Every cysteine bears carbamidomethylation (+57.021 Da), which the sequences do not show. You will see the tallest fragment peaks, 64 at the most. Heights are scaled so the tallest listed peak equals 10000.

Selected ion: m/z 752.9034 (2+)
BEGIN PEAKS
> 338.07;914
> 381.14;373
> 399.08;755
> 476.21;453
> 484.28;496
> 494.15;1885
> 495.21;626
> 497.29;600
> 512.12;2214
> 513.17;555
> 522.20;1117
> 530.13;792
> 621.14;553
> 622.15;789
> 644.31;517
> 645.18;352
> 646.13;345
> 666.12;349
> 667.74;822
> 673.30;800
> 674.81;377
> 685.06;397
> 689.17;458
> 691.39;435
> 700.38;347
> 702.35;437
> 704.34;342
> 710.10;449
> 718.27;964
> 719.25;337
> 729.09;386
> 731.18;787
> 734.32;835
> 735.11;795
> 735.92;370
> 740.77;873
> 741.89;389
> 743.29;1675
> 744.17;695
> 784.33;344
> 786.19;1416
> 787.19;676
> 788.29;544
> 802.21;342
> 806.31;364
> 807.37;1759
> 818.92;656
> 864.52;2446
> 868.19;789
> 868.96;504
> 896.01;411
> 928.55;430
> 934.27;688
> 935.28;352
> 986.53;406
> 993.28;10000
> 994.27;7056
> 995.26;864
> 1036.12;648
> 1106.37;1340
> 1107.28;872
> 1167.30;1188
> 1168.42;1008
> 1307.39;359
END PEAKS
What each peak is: 338.07 y2+ | 381.14 b4-H2O+ | 399.08 b4+ | 494.15 b5-H2O+ | 495.21 b5-H2O+ isotope | 512.12 b5+ | 513.17 b5+ isotope | 702.35 y13++ | 710.10 y6+ | 993.28 y9+ | 994.27 y9+ isotope | 1106.37 y10+ | 1107.28 y10+ isotope | 1167.30 b12+ | 1168.42 b12+ isotope
Top hit: TPSLLPSVISGDYR
Match probability: 99%
Alternative assignments: n/a
Mass error: -0.7 ppm | Matched intensity: 48% | Cleavages seen: 5 of 13 | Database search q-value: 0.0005 | From protein: Monocopper oxidase-like protein SKU5 (KP509_02G106600, A0A8T2VHH8) | Location: 421-434 | Protein's organism: Ceratopteris richardii

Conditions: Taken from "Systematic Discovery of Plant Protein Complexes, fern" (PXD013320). In terms of species, the sample is from Ceratopteris richardii. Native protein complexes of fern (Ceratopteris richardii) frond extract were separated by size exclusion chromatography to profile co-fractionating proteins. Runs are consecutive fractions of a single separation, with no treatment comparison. Peptides were generated by digestion with trypsin. Data were collected on Orbitrap Fusion. Fragment tolerance: 0.5 m/z.